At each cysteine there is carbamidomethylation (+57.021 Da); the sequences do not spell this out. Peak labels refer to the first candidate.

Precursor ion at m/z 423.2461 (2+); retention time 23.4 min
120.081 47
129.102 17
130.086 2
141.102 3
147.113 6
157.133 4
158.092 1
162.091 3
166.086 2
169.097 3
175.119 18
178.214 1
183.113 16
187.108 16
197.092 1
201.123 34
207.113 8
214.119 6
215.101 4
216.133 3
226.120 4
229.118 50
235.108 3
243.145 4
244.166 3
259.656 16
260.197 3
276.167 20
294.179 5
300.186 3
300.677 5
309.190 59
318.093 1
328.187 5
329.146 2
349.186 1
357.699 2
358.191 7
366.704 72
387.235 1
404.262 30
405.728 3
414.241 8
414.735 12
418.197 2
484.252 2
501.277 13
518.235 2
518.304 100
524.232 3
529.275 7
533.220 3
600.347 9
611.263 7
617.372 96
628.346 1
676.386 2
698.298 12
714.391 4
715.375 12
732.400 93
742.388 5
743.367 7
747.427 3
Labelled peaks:
175.119	y1 +R
276.167	y2 +T
404.262	y3 +K
518.304	y4 +N
259.656	y4^2
617.372	y5 +V
309.190	y5^2
732.400	y6 +D
366.704	y6^2
229.118	b2 +LD
328.187	b3 +V
158.092	y1-NH3
387.235	y3-NH3
501.277	y4-NH3
600.347	y5-NH3
300.677	y5-NH3^2
714.391	y6-H2O
715.375	y6-NH3
357.699	y6-H2O^2
358.191	y6-NH3^2
201.123	a2
414.241	precursor-H2O^2
414.735	precursor-NH3^2
187.108	int DV-CO
214.119	int VN
215.101	int DV
243.145	int NK
329.146	int DVN
Rank 1: LDVNKTR [60%] / IDVNKTR [40%]
The I/L forms fit the peaks equally well.
Precursor neutral mass: 844.478 Da

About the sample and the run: Conditions of this sample: run type: standard; material: synthetic tryptic peptide pool. Instrument = Orbitrap Fusion ETD; fragmentation = HCD. The sample consists of synthetic peptides.